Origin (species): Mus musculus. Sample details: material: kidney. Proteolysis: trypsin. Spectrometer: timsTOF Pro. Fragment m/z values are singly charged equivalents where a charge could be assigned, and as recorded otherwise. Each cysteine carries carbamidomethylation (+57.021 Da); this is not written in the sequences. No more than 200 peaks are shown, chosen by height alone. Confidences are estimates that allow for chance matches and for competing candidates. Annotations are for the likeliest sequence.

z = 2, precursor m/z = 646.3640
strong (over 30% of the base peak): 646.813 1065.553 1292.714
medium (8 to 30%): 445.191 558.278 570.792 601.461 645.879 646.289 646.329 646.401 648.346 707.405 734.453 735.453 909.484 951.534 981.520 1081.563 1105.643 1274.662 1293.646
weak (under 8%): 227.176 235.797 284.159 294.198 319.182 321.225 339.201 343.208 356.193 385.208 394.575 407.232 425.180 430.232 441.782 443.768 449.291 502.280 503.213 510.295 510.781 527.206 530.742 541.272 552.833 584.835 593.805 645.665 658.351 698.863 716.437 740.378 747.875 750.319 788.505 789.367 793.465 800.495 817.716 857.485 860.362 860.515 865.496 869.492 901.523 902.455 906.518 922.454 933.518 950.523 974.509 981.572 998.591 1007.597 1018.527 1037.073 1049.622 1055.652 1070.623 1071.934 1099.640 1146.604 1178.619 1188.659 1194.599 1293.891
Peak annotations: y3 (407.232); y5 (734.453); y7 (950.523); y8 (1065.553); b2 (227.176); b5 (558.278)
Putative peptide: LLDSEIK[+86.0368]IM[+15.9949]K
Assignment confidence: fairly confident, 85%
Other contenders: none in contention
PTMs: hydroxyisobutyrylation on K7 and oxidation on M9
Calculated mass: 1290.7105 Da
Matched intensity: 15%
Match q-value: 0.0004
From protein: 26S proteasome regulatory subunit 6A (Psmc3, O88685)
Location: 50-59
Protein's organism: Mus musculus
Residues whose order the peaks leave open: S4-E5, I6-K7, I8-K10